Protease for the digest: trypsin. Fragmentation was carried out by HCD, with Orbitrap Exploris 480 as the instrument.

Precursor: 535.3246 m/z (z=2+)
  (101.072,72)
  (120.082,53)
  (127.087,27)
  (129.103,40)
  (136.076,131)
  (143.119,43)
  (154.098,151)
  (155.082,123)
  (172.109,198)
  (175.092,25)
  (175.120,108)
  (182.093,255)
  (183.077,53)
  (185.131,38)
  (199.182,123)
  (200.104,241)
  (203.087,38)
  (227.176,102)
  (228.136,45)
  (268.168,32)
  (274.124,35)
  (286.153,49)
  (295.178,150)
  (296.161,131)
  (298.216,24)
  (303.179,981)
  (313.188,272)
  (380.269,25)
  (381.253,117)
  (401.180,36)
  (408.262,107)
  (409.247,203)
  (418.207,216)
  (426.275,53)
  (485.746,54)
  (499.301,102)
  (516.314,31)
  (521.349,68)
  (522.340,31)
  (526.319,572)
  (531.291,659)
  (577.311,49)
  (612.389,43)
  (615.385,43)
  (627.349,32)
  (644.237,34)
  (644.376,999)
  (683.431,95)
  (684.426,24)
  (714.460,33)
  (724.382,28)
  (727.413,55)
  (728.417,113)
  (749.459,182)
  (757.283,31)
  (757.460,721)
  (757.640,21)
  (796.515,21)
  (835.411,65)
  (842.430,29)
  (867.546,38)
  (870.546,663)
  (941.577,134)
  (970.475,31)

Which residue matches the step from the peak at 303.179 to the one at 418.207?
A gap of 115.028 fits aspartate (D), residue mass 115.027.

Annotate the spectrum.
175.120: y1 | 303.179: y2 | 418.207: y3 | 531.291: y4 | 644.376: y5 | 757.460: y6 | 870.546: y7 | 941.577: y8 | 200.104: b2 | 313.188: b3 | 426.275: b4 | 286.153: y2-NH3 | 401.180: y3-NH3 | 627.349: y5-NH3 | 182.093: b2-H2O | 183.077: b2-NH3 | 295.178: b3-H2O | 296.161: b3-NH3 | 408.262: b4-H2O | 409.247: b4-NH3 | 521.349: b5-H2O | 749.459: b7-H2O | 101.072: a1 | 172.109: a2 | 526.319: precursor-H2O++ | 185.131: int(AL) | 199.182: int(LL-CO) | 227.176: int(LL) | 298.216: int(ALL)

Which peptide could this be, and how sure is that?
QALLLLDQR 0.99

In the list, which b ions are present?
b2, b3 and b4.

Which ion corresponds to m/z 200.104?
m/z 200.104 = b2; the first 2 residues (QA), charge 1+.

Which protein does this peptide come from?
Methylthioribose-1-phosphate isomerase (mtnA, A0A4P6HIL0, Solidesulfovibrio carbinolicus), residues 12 to 20.